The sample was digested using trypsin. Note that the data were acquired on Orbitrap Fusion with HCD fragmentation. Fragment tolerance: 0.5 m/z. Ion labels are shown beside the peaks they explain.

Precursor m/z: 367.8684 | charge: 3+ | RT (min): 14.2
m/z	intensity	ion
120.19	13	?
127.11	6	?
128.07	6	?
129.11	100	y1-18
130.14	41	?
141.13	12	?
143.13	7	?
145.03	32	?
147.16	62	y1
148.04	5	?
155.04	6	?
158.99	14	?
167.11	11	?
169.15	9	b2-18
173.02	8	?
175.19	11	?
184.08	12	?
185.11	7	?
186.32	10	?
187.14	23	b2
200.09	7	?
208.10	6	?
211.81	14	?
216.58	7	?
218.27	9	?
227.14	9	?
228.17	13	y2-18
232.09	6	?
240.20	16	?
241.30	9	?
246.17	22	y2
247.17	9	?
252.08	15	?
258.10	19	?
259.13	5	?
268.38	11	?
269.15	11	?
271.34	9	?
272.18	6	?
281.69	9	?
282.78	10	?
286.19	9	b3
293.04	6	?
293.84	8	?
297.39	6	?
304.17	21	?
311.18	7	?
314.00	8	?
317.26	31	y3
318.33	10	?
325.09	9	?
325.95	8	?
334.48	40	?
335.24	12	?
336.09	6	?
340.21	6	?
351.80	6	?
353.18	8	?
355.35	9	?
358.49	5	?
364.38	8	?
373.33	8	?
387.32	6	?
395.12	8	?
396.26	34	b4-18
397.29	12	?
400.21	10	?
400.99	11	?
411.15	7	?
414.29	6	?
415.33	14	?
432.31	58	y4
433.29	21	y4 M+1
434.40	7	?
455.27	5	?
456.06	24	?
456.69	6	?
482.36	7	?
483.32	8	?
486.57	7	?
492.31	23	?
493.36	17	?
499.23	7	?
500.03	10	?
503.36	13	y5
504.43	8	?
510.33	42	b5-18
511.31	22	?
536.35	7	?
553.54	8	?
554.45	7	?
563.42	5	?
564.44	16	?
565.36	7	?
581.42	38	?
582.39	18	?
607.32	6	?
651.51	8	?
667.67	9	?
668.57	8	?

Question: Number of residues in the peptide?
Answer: Number of residues: 11.

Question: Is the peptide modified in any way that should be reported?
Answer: No, there is none to report.

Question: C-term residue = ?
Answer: Residue: lysine (K).

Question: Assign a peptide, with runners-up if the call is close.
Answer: EGVKNAADAVK, 99%

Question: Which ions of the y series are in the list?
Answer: y1, y2, y3, y4 and y5.

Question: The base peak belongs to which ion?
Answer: It is y1-18 at m/z 129.11: the last residue (K), charge 1+ after loss of water.

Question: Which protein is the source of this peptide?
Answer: CsbD family protein (BK022_12065, A0A1S1P5K7), residues 54 to 64.

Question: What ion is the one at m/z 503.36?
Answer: The peak at m/z 503.36 comes from y5, that is, the last 5 residues (ADAVK), charge 1+.